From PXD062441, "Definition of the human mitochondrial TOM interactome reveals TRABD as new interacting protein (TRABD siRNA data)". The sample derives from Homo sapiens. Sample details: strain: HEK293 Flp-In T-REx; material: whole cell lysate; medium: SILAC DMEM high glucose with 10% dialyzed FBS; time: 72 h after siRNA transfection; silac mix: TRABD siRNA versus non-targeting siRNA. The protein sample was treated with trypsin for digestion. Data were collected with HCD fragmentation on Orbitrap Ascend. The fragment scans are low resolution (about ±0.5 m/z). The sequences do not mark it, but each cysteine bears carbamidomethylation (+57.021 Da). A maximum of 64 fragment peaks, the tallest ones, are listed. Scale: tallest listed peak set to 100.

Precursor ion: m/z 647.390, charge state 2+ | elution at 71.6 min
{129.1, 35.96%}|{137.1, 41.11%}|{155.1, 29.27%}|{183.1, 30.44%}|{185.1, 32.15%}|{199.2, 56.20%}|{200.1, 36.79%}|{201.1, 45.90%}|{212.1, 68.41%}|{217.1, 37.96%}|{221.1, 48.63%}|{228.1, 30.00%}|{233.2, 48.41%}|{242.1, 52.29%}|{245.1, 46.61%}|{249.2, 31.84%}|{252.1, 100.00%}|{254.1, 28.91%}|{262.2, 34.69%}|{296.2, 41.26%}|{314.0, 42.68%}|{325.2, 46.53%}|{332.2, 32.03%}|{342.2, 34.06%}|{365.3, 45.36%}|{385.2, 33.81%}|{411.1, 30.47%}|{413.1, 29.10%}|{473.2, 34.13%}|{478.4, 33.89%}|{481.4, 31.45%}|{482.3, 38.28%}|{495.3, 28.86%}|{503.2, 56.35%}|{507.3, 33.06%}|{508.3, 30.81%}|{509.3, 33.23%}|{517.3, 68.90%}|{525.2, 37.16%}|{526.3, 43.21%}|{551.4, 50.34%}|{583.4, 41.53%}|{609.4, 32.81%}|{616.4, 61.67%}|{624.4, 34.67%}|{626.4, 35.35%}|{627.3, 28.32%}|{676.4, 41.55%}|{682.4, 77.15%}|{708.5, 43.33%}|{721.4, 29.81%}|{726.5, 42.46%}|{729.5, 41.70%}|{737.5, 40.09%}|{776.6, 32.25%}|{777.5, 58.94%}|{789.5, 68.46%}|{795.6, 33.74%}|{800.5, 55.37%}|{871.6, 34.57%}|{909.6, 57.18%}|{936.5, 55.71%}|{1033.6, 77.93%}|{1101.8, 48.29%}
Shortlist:
1) ISALNIVGDLLR(+10.01) (99%)
Formula: C51[13C]6H102N12[15N]4O17 | Calculated mass: 1292.7692 Da | Intensity explained: 16% | Backbone bonds with an ion: 8 of 11 | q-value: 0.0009
Peaks accounted for:
- 183.1: b2-18
- 185.1: y1
- 201.1: b2
- 254.1: b3-18
- 385.2: b4
- 411.1: y3
- 526.3: y4
- 583.4: y5
- 682.4: y6
- 795.6: y7
- 909.6: y8